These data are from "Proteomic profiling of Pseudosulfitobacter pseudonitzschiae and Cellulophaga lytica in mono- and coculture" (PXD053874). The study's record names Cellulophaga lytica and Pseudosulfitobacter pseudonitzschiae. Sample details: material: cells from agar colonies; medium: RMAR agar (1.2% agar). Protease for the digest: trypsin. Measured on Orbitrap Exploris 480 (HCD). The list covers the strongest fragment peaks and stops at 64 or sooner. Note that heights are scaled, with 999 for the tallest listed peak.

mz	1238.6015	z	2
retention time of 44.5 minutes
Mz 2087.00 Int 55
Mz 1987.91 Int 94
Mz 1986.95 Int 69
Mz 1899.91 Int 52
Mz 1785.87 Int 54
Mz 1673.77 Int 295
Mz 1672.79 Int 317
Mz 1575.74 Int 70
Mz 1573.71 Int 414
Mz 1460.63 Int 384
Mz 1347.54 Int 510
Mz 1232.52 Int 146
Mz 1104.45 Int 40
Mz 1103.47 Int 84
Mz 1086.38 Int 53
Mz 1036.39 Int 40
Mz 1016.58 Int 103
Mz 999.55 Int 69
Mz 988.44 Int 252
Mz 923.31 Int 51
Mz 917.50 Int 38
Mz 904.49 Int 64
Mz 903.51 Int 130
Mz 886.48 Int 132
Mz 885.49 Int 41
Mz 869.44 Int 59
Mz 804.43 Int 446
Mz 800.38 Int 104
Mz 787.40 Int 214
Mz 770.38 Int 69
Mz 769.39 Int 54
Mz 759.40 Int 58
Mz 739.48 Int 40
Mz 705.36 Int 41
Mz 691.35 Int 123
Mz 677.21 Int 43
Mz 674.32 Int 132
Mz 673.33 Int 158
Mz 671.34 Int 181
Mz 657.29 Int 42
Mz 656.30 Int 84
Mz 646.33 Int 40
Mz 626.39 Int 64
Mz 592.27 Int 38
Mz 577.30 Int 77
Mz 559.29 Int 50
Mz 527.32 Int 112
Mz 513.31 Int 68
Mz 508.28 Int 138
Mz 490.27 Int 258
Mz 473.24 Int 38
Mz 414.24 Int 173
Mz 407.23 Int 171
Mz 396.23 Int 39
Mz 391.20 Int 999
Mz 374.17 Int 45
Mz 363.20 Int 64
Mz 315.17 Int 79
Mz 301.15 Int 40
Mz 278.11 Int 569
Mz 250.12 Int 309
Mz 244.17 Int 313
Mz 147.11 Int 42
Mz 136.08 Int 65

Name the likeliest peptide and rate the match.
NYIVSNIVLIDEDGMEYTYPK
Posterior probability: 99%

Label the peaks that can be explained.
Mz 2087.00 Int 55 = ?
Mz 1987.91 Int 94 = ?
Mz 1986.95 Int 69 = y17
Mz 1899.91 Int 52 = y16
Mz 1785.87 Int 54 = y15
Mz 1673.77 Int 295 = ?
Mz 1672.79 Int 317 = y14
Mz 1575.74 Int 70 = ?
Mz 1573.71 Int 414 = y13
Mz 1460.63 Int 384 = y12
Mz 1347.54 Int 510 = y11
Mz 1232.52 Int 146 = y10
Mz 1104.45 Int 40 = ?
Mz 1103.47 Int 84 = y9
Mz 1086.38 Int 53 = ?
Mz 1036.39 Int 40 = ?
Mz 1016.58 Int 103 = b9
Mz 999.55 Int 69 = b9-NH3
Mz 988.44 Int 252 = y8
Mz 923.31 Int 51 = ?
Mz 917.50 Int 38 = ?
Mz 904.49 Int 64 = ?
Mz 903.51 Int 130 = ?
Mz 886.48 Int 132 = b8-NH3
Mz 885.49 Int 41 = b8-H2O
Mz 869.44 Int 59 = ?
Mz 804.43 Int 446 = b7
Mz 800.38 Int 104 = y6
Mz 787.40 Int 214 = b7-NH3
Mz 770.38 Int 69 = ?
Mz 769.39 Int 54 = ?
Mz 759.40 Int 58 = ?
Mz 739.48 Int 40 = ?
Mz 705.36 Int 41 = ?
Mz 691.35 Int 123 = b6
Mz 677.21 Int 43 = ?
Mz 674.32 Int 132 = b6-NH3
Mz 673.33 Int 158 = b6-H2O
Mz 671.34 Int 181 = y5
Mz 657.29 Int 42 = ?
Mz 656.30 Int 84 = ?
Mz 646.33 Int 40 = ?
Mz 626.39 Int 64 = ?
Mz 592.27 Int 38 = ?
Mz 577.30 Int 77 = b5
Mz 559.29 Int 50 = b5-H2O
Mz 527.32 Int 112 = ?
Mz 513.31 Int 68 = ?
Mz 508.28 Int 138 = y4
Mz 490.27 Int 258 = b4
Mz 473.24 Int 38 = b4-NH3
Mz 414.24 Int 173 = internal IVSN
Mz 407.23 Int 171 = y3
Mz 396.23 Int 39 = ?
Mz 391.20 Int 999 = b3
Mz 374.17 Int 45 = b3-NH3
Mz 363.20 Int 64 = a3
Mz 315.17 Int 79 = internal SNI
Mz 301.15 Int 40 = internal VSN
Mz 278.11 Int 569 = b2
Mz 250.12 Int 309 = a2
Mz 244.17 Int 313 = y2
Mz 147.11 Int 42 = y1
Mz 136.08 Int 65 = Y immonium

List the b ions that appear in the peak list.
b2, b3, b4, b5, b6, b7 and b9.

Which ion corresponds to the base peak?
Assignment for m/z 391.20: b3, i.e. the first 3 residues (NYI), charge 1+.

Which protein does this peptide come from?
Copper-binding protein MbnP-like domain-containing protein (Celly_0910, F0RDJ4, Cellulophaga lytica), residues 71 to 91.